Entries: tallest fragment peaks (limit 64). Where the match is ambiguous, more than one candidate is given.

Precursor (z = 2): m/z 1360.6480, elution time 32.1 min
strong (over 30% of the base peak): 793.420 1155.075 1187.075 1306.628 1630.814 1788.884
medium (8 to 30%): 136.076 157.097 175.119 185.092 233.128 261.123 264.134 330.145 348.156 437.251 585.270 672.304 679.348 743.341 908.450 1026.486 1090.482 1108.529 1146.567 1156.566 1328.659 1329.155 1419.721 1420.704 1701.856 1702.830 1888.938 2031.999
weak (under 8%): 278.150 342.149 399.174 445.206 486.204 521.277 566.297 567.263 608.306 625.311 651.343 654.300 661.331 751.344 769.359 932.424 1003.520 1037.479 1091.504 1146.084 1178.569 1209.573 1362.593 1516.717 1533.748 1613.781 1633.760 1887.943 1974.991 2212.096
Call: YPSPPM[Oxidation]GSVSAPNLPTAEDNLEYVR [0.99]
Modifications: oxidation on M6 | Monoisotopic mass: 2719.2799 Da | Mass error: +0.6 ppm | Explained intensity: 76% | Bond coverage: 20 of 24 | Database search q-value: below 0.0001 | Taxon: Homo sapiens
Interpreted peaks:
- y1, 175.119
- y3, 437.251
- y4, 566.297
- y6, 793.420
- y7, 908.450
- y8, 1037.479
- y9, 1108.529
- y10, 1209.573
- y11, 1306.628
- y12, 1419.721
- y13, 1533.748
- y14, 1630.814
- y15, 1701.856
- y16, 1788.884
- y17, 1887.943
- y18, 1974.991
- y19, 2031.999
- y22^2+, 1187.075
- b2, 261.123
- b3, 348.156
- b4, 445.206
- b9, 932.424
- b11, 1090.482
- y9-NH3, 1091.504
- y13-NH3, 1516.717
- y14-NH3, 1613.781
- y21-CH4SO, 2212.096
- y22-CH4SO^2+, 1155.075
- y22-NH3^2+, 1178.569
- b3-H2O, 330.145
- b11-CH4SO, 1026.486
- a2, 233.128
- int. PS-CO, 157.097
- int. PS, 185.092
- int. PPM[Oxidation], 342.149
- int. PPM[Oxidation]GS, 486.204
- int. PPM[Oxidation]GSV, 585.270
- Imm-Y, 136.076
- y17 isotope, 1888.938

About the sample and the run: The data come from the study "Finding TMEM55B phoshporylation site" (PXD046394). Derived from Homo sapiens. Sample conditions: strain: U2OS; material: cells; genotype: TMEM55B wild type-GFP expression (adenovirus); treatment: sodium arsenite; dose: 300 µM; time: 2 h; extract: GFP pull-down, gel band, chymotrypsin digest. MS/MS on Orbitrap Fusion Lumos, fragmentation by HCD.